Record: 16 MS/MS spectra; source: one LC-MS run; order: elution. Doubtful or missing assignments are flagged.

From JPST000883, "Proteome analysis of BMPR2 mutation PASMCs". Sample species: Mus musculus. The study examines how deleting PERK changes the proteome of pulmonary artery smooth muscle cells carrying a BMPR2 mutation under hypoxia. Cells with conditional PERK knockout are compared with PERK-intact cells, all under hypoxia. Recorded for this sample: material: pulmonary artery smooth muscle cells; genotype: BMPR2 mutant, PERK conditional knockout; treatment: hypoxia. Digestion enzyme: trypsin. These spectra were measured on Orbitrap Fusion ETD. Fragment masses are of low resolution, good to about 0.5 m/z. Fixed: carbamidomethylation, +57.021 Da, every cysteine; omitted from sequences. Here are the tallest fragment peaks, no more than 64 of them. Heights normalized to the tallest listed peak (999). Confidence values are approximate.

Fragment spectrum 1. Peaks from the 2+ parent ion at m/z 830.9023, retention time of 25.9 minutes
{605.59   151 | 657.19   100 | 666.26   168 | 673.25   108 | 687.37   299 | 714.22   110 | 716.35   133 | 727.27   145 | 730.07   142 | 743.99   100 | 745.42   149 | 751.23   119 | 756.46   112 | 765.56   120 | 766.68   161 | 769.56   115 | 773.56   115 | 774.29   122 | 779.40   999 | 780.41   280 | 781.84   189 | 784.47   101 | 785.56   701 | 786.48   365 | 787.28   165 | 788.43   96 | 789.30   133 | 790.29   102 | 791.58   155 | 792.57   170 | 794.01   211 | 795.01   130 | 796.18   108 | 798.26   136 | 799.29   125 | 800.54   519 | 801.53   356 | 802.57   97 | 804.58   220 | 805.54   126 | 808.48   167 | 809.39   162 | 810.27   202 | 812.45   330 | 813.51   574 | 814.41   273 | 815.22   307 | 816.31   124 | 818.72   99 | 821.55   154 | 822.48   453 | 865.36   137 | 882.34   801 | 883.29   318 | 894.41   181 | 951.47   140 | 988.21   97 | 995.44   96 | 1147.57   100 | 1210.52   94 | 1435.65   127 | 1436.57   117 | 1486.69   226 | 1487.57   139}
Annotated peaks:
m/z 666.26: y5
m/z 779.40: y6
m/z 894.41: y7
m/z 882.34: b7
m/z 995.44: b8
m/z 1210.52: b10
m/z 1486.69: b12
m/z 1147.57: y9-17
m/z 1435.65: y11-17
m/z 865.36: b7-17
m/z 780.41: y6+i
m/z 883.29: b7+i
m/z 1436.57: y11-17+i
m/z 1487.57: b12+i
Best candidate: AHCQNRDLSQYIR (confidence 0.99)
Modified residues: only the fixed ones
Monoisotopic mass: 1659.7900 Da
Precursor mass error: +0.0 ppm
Matched intensity: 28%
Measured neutral mass: 1659.790 Da

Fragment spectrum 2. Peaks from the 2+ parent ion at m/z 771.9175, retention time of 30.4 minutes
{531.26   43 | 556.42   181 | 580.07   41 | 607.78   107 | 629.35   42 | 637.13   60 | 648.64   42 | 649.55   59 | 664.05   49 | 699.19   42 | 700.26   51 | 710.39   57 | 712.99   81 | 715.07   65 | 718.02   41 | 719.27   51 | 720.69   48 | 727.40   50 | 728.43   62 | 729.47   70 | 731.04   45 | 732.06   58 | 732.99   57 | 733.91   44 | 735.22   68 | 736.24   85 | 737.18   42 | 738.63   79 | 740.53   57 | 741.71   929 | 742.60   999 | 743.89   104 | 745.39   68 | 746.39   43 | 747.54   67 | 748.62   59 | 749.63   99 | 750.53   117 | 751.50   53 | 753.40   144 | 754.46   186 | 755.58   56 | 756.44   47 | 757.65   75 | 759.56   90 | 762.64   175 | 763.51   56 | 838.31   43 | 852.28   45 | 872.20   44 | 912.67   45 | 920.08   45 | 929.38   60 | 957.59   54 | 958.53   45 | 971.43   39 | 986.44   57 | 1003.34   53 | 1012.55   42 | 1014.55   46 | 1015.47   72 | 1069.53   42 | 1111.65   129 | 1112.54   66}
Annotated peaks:
m/z 531.26: y4
m/z 986.44: y8
m/z 607.78: y10(2+)
m/z 1012.55: b9
Best candidate: TEVVKNNLNPTWK (confidence 0.90)
Modified residues: none
Monoisotopic mass: 1541.8202 Da
Precursor mass error: +0.2 ppm
Matched intensity: 4%
Measured neutral mass: 1541.820 Da

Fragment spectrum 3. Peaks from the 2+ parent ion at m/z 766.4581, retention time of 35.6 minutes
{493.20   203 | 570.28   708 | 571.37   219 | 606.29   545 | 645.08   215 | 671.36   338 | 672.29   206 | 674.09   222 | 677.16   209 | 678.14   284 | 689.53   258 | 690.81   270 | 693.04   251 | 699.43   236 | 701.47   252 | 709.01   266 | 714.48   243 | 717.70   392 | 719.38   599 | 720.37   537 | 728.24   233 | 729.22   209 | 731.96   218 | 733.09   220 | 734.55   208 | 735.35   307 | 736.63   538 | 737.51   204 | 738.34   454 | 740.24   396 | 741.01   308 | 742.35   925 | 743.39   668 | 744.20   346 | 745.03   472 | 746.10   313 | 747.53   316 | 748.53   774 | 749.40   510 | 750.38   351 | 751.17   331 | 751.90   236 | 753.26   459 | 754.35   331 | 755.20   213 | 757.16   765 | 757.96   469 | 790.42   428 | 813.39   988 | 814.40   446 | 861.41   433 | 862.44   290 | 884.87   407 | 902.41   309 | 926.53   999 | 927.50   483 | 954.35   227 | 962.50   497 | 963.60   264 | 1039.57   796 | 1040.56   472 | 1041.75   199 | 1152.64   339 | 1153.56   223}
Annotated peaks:
m/z 570.28: y6
m/z 671.36: y7
m/z 742.35: y8
m/z 813.39: y9
m/z 926.53: y10
m/z 1039.57: y11
m/z 1152.64: y12
m/z 674.09: y14(2+)
m/z 493.20: b5
m/z 606.29: b6
m/z 719.38: b7
m/z 790.42: b8
m/z 861.41: b9
m/z 962.50: b10
m/z 701.47: b7-18
m/z 757.16: p-18(2+)
m/z 571.37: y6+i
m/z 814.40: y9+i
m/z 862.44: b9+i
m/z 927.50: y10+i
m/z 963.60: b10+i
m/z 1040.56: y11+i
m/z 1153.56: y12+i
Best candidate: GKGHLLLAATPGLAGR (confidence 0.99)
Modified residues: none
Monoisotopic mass: 1530.8994 Da
Precursor mass error: +1.4 ppm
Matched intensity: 46%
Measured neutral mass: 1530.902 Da

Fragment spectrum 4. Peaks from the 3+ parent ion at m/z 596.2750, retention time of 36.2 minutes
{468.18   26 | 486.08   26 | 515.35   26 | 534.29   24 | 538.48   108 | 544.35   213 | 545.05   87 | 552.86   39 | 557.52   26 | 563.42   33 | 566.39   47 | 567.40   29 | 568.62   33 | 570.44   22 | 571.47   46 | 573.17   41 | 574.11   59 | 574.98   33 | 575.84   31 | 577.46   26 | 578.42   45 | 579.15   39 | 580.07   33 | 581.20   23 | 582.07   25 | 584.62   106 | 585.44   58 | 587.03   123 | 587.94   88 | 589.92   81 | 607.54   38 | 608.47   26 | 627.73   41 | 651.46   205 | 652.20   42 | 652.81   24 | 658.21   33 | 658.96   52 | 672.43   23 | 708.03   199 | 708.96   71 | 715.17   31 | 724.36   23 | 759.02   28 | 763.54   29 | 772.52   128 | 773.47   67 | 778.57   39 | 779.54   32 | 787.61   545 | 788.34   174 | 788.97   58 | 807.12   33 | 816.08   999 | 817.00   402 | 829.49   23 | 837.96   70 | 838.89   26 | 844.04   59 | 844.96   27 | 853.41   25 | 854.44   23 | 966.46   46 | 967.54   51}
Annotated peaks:
m/z 651.46: y10(2+)
m/z 708.03: y11(2+)
m/z 772.52: y12(2+)
m/z 816.08: y13(2+)
m/z 544.35: y13(3+)
Best candidate: GVSEICMEEEPTHLR (confidence 0.90)
Modified residues: only the fixed ones
Monoisotopic mass: 1785.8026 Da
Precursor mass error: +0.3 ppm
Matched intensity: 33%
Measured neutral mass: 1785.803 Da

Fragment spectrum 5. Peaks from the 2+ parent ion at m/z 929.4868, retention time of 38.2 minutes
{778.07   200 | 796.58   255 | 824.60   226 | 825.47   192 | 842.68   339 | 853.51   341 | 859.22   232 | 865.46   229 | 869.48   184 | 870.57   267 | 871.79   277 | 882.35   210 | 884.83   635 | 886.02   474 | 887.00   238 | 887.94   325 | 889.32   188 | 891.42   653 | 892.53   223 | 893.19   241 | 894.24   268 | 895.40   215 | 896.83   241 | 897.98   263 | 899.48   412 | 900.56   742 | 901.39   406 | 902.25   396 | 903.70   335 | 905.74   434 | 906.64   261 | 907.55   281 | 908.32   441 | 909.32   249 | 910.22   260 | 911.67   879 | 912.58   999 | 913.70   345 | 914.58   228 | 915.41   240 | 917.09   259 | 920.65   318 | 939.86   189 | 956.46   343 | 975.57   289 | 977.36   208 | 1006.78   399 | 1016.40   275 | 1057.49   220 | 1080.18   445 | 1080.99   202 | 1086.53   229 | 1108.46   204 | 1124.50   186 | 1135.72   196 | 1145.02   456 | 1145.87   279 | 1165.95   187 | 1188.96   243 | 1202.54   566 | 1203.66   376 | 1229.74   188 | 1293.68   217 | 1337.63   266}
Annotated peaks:
m/z 1016.40: y9
m/z 1202.54: y11
m/z 956.46: b10
m/z 920.65: p-18(2+)
m/z 1203.66: y11+i
Best candidate: ASAELALGENNEVLKSGR (confidence 0.90)
Modified residues: none
Monoisotopic mass: 1856.9592 Da
Precursor mass error: -0.1 ppm
Matched intensity: 9%
Measured neutral mass: 1856.959 Da

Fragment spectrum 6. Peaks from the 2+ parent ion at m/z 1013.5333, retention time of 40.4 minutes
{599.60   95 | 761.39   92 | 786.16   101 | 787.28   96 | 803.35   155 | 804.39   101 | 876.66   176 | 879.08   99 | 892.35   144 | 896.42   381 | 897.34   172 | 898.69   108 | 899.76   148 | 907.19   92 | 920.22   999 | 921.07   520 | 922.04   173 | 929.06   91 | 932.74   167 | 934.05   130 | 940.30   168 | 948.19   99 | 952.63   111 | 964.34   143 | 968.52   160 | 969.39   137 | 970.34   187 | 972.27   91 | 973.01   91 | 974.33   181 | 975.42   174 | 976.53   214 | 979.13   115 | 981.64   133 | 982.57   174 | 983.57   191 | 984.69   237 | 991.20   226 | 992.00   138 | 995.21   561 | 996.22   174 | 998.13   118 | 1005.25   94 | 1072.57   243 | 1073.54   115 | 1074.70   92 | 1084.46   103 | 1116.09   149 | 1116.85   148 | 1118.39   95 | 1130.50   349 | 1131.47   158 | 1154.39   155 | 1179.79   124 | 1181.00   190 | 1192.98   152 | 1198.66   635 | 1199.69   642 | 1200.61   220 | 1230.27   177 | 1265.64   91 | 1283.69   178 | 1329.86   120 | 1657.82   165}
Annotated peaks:
m/z 761.39: y7
m/z 1130.50: y11
m/z 1657.82: y16
m/z 896.42: b8
m/z 1265.64: b12
m/z 897.34: b8+i
m/z 1131.47: y11+i
Best candidate: LVRPGEEDNAAISEVGTIR (confidence 0.60)
Measured neutral mass: 2025.052 Da

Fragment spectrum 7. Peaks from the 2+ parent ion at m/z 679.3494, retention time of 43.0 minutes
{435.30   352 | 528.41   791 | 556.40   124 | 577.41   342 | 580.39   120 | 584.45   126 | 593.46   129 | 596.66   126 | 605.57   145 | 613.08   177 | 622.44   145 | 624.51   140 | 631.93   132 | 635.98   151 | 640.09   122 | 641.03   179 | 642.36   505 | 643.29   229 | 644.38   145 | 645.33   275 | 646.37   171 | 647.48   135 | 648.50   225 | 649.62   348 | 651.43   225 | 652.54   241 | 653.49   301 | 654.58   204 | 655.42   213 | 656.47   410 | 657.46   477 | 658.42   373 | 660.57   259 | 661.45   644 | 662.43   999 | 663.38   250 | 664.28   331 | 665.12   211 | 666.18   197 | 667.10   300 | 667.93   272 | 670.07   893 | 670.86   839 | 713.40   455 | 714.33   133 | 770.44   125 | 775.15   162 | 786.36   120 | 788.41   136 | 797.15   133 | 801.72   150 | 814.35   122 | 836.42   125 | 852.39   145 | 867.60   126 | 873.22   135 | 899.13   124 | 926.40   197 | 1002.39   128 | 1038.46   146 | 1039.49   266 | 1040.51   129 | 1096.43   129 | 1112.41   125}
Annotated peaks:
m/z 642.36: y6
m/z 713.40: y7
m/z 435.30: y8(2+)
m/z 528.41: y10(2+)
m/z 645.33: b5
m/z 926.40: b8
m/z 1039.49: b9
m/z 1096.43: b10
m/z 670.07: p-18(2+)
m/z 643.29: y6+i
m/z 714.33: y7+i
m/z 1040.51: b9+i
Best candidate: (+42.01)-MEGERAPLLGSR (confidence 0.99)
Modified residues: acetylation on the N-terminus
Monoisotopic mass: 1356.6820 Da
Precursor mass error: +1.7 ppm
Matched intensity: 27%
Measured neutral mass: 1356.684 Da

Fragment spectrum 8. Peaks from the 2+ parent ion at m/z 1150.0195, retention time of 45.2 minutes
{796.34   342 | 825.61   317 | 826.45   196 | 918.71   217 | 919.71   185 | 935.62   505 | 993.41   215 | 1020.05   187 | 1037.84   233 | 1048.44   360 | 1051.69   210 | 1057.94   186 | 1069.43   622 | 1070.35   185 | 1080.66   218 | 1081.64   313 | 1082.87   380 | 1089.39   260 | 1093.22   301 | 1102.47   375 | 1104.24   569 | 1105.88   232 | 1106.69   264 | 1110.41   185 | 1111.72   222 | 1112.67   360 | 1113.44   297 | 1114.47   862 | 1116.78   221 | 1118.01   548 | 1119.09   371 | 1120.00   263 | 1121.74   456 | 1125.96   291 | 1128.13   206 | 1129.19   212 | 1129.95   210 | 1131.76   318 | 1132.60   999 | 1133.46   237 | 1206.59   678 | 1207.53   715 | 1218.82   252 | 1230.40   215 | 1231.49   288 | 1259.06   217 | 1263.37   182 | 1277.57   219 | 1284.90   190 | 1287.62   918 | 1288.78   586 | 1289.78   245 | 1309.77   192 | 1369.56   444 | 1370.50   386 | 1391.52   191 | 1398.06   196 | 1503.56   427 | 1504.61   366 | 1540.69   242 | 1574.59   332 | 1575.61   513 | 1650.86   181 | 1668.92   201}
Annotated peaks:
m/z 796.34: y7
m/z 1069.43: y9
m/z 1206.59: y10
m/z 1369.56: y11
m/z 935.62: y16(2+)
m/z 1106.69: y19(2+)
m/z 1230.40: b11
m/z 1503.56: b13
m/z 1574.59: b14
m/z 1070.35: y9+i
m/z 1370.50: y11+i
m/z 1504.61: b13+i
Best candidate: SVQDSDQGLYHCIATENSFK (confidence 0.90)
Modified residues: only the fixed ones
Monoisotopic mass: 2298.0223 Da
Precursor mass error: +0.9 ppm
Matched intensity: 22%
Measured neutral mass: 2298.024 Da

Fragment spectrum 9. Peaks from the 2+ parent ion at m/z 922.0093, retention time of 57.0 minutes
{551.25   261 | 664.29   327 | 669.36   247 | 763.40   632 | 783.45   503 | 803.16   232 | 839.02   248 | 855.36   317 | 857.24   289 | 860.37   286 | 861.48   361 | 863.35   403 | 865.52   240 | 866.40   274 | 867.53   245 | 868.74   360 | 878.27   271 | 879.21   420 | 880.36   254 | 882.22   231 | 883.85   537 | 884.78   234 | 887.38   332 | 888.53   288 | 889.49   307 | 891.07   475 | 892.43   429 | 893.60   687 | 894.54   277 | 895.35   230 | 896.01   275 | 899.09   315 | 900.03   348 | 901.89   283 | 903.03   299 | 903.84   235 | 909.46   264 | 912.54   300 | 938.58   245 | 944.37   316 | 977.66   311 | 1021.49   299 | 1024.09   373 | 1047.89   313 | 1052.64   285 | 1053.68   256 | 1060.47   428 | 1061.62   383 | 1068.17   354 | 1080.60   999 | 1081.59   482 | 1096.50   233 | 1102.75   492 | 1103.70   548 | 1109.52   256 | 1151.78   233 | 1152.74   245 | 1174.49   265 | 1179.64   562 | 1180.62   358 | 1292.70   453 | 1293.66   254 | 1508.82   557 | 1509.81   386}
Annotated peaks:
m/z 551.25: y5
m/z 664.29: y6
m/z 763.40: y7
m/z 1060.47: y10
m/z 1174.49: y11
m/z 865.52: y16(2+)
m/z 669.36: b6
m/z 783.45: b7
m/z 1080.60: b10
m/z 1179.64: b11
m/z 1292.70: b12
m/z 1508.82: b14
m/z 1052.64: a10
m/z 1081.59: b10+i
m/z 1180.62: b11+i
m/z 1293.66: b12+i
m/z 1509.81: b14+i
Best candidate: IRVNSVNPTVVLTDMGK (confidence 0.99)
Modified residues: none
Monoisotopic mass: 1842.0033 Da
Precursor mass error: +0.4 ppm
Matched intensity: 32%
Measured neutral mass: 1842.004 Da

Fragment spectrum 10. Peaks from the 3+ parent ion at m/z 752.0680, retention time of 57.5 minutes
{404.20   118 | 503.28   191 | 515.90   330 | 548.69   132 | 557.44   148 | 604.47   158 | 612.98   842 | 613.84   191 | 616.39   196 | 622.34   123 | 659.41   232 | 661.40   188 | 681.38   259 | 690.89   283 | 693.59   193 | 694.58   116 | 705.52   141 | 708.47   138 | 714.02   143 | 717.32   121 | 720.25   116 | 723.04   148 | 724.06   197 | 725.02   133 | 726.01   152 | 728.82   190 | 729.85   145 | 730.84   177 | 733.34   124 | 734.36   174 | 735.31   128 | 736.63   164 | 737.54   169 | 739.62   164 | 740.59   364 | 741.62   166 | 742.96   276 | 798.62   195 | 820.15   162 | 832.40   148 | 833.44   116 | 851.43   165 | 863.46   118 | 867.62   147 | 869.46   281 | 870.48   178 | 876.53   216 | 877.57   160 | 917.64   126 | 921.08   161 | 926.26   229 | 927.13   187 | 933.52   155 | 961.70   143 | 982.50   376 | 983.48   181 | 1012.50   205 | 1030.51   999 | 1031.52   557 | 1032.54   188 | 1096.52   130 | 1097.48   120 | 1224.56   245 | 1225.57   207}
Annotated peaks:
m/z 404.20: y4
m/z 503.28: y5
m/z 616.39: y6
m/z 832.40: y8
m/z 933.52: y9
m/z 1030.51: y10
m/z 515.90: y10(2+)
m/z 693.59: y13(2+)
m/z 798.62: y15(2+)
m/z 659.41: b5
m/z 869.46: b7
m/z 982.50: b8
m/z 1096.52: b9
m/z 1224.56: b10
m/z 612.98: b10(2+)
m/z 661.40: b11(2+)
m/z 820.15: b14(2+)
m/z 876.53: b15(2+)
m/z 926.26: b16(2+)
m/z 961.70: b17(2+)
m/z 851.43: b7-18
m/z 867.62: b15-18(2+)
m/z 870.48: b7+i
m/z 983.48: b8+i
m/z 1031.52: y10+i
m/z 1225.57: b10+i
Best candidate: MEERLPILNQPTSEIVASAR (confidence 0.99)
Modified residues: none
Monoisotopic mass: 2253.1787 Da
Precursor mass error: +1.5 ppm
Matched intensity: 53%
Measured neutral mass: 2253.182 Da

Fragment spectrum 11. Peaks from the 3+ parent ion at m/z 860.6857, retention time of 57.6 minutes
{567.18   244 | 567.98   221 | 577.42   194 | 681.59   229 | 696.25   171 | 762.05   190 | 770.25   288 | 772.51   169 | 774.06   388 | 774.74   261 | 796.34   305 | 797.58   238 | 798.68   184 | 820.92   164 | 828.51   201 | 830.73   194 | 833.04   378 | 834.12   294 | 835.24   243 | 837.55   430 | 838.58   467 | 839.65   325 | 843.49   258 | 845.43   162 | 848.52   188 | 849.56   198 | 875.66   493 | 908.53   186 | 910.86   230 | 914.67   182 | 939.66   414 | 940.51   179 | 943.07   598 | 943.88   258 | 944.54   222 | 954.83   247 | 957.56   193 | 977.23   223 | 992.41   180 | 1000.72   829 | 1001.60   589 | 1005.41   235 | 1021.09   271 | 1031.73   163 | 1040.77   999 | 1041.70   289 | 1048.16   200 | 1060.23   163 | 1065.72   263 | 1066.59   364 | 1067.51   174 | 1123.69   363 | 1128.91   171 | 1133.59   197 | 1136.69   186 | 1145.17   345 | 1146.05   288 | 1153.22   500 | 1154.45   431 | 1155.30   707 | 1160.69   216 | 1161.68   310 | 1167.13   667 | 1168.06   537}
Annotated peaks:
m/z 796.34: y6
m/z 833.04: y13(2+)
m/z 914.67: y14(2+)
m/z 943.07: y15(2+)
m/z 1000.72: y16(2+)
m/z 1123.69: y18(2+)
m/z 1167.13: y19(2+)
m/z 696.25: b6 or y11(2+)
Best candidate: CSSDMDGYCLHGQCIYLVDMR (confidence 0.90)
Modified residues: only the fixed ones
Monoisotopic mass: 2579.0372 Da
Precursor mass error: -0.7 ppm
Matched intensity: 18%
Measured neutral mass: 2579.035 Da

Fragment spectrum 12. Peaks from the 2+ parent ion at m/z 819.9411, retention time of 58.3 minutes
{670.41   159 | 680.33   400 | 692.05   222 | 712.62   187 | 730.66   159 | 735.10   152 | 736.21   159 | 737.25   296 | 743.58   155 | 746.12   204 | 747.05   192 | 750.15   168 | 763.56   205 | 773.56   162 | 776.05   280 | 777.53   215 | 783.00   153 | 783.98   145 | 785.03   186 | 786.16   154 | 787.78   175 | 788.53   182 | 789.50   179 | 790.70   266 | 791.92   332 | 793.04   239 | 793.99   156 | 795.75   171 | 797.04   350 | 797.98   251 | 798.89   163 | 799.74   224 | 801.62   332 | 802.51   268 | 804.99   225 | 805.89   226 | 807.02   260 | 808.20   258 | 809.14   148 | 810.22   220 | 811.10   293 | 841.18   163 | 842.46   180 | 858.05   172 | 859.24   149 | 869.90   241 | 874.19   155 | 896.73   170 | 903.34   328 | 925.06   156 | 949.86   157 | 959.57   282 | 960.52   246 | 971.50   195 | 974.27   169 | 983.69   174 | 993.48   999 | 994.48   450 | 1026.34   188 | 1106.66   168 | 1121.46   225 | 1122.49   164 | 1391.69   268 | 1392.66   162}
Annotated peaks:
m/z 680.33: y6
m/z 993.48: y9
m/z 1121.46: y10
m/z 735.10: y13(2+)
m/z 763.56: y14(2+)
m/z 959.57: b9
m/z 1391.69: b13
m/z 811.10: p-18(2+)
m/z 994.48: y9+i
m/z 1122.49: y10+i
m/z 1392.66: b13+i
Best candidate: LGSLFKPTDGFLDTK (confidence 0.99)
Modified residues: none
Monoisotopic mass: 1637.8665 Da
Precursor mass error: +0.7 ppm
Matched intensity: 25%
Measured neutral mass: 1637.868 Da

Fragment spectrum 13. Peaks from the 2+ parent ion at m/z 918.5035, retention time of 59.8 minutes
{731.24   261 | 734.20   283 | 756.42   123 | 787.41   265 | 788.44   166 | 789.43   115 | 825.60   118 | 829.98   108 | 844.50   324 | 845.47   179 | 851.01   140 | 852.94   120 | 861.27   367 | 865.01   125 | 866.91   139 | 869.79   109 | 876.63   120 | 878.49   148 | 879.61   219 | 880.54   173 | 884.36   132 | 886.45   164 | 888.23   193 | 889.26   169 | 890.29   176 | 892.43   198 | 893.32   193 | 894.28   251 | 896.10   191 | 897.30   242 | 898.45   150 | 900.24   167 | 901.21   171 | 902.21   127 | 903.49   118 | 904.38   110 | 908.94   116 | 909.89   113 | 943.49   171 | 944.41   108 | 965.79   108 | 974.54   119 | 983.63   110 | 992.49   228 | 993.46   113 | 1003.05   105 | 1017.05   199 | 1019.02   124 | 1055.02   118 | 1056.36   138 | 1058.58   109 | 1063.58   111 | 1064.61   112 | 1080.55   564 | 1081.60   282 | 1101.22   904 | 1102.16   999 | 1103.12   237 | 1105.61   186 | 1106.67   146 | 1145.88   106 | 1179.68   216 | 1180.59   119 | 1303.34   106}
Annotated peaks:
m/z 844.50: y7
m/z 943.49: y8
m/z 1080.55: y9
m/z 1179.68: y10
m/z 825.60: y14(2+)
m/z 861.27: y15(2+)
m/z 756.42: b7
m/z 992.49: b9
m/z 1105.61: b10
m/z 1063.58: y9-17
m/z 845.47: y7+i
m/z 944.41: y8+i
m/z 993.46: b9+i
m/z 1081.60: y9+i
m/z 1106.67: b10+i
m/z 1180.59: y10+i
Best candidate: DALTQQVHVLSLDQIR (confidence 0.90)
Modified residues: none
Monoisotopic mass: 1834.9901 Da
Precursor mass error: +1.3 ppm
Matched intensity: 27%
Measured neutral mass: 1834.992 Da

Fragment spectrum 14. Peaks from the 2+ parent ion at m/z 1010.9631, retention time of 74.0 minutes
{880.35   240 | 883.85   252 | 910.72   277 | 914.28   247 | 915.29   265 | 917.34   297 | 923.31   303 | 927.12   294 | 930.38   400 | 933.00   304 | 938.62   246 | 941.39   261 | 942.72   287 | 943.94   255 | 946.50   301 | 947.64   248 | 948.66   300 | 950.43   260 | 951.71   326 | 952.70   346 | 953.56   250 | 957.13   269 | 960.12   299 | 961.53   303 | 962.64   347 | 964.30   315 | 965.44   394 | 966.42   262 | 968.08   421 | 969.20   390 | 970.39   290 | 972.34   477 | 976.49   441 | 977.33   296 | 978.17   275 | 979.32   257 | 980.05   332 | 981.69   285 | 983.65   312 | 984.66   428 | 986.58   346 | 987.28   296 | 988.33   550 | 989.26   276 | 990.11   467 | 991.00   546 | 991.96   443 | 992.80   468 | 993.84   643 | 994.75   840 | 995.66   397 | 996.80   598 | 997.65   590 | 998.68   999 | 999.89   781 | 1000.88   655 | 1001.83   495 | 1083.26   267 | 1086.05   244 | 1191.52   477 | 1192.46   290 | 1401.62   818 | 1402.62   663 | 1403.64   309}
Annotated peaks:
m/z 965.44: y7
m/z 1191.52: y9
m/z 1401.62: y11
m/z 880.35: y15(2+)
m/z 966.42: y7+i
m/z 1192.46: y9+i
m/z 1402.62: y11+i
Best candidate: CTAEGTPLPEIDWMICK (confidence 0.90)
Modified residues: only the fixed ones
Monoisotopic mass: 2019.9104 Da
Precursor mass error: +0.6 ppm
Matched intensity: 13%
Measured neutral mass: 2019.912 Da

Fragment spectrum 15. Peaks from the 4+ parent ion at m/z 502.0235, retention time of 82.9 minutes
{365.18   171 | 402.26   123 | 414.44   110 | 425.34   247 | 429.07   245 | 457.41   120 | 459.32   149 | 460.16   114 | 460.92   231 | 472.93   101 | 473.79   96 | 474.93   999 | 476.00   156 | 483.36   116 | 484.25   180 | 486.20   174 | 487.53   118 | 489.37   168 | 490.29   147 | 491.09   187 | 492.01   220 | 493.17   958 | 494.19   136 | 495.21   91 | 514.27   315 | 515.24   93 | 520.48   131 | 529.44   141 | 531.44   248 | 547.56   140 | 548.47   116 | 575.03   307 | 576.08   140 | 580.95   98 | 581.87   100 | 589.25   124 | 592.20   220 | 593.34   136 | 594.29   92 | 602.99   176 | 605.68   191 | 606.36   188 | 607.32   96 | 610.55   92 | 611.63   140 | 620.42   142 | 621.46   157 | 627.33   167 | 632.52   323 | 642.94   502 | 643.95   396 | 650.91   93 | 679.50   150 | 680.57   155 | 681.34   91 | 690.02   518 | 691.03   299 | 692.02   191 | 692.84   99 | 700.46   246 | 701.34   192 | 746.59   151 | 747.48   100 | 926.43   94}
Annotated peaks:
m/z 474.93: y8(2+)
m/z 531.44: y9(2+)
m/z 575.03: y10(2+)
m/z 632.52: y11(2+)
m/z 690.02: y12(2+)
m/z 746.59: y13(2+)
m/z 514.27: b5
m/z 627.33: b6
m/z 472.93: b9(2+)
m/z 529.44: b10(2+)
m/z 515.24: b5+i
Best candidate: ATDLLLDDSLVSLFGNRR (confidence 0.90)
Modified residues: none
Monoisotopic mass: 2004.0640 Da
Precursor mass error: +0.4 ppm
Matched intensity: 26%
Measured neutral mass: 2004.065 Da

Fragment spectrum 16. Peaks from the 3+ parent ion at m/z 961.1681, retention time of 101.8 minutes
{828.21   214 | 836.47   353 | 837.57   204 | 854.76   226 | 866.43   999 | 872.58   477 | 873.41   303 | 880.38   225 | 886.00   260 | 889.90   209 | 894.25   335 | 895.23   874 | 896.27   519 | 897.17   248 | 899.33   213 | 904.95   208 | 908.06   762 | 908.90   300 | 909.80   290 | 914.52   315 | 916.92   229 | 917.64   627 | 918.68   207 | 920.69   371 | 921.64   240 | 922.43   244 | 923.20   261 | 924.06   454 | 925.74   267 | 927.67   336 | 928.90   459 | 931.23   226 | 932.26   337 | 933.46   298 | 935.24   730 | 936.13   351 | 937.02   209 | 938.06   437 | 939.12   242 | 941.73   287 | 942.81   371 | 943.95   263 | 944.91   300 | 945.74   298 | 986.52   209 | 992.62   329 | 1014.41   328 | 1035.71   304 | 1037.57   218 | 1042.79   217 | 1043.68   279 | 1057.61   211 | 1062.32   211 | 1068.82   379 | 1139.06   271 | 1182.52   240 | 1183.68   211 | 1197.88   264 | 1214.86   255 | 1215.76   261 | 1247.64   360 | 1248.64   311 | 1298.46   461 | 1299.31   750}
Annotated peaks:
m/z 836.47: y7
m/z 1035.71: y9
m/z 1182.52: y10
m/z 938.06: y16(2+)
m/z 924.06: b17(2+)
m/z 1197.88: b22(2+)
m/z 837.57: y7+i
m/z 1183.68: y10+i
Best candidate: VPEATPLLDASSLEYLFAQGQYDLIK (confidence 0.60)
Measured neutral mass: 2880.482 Da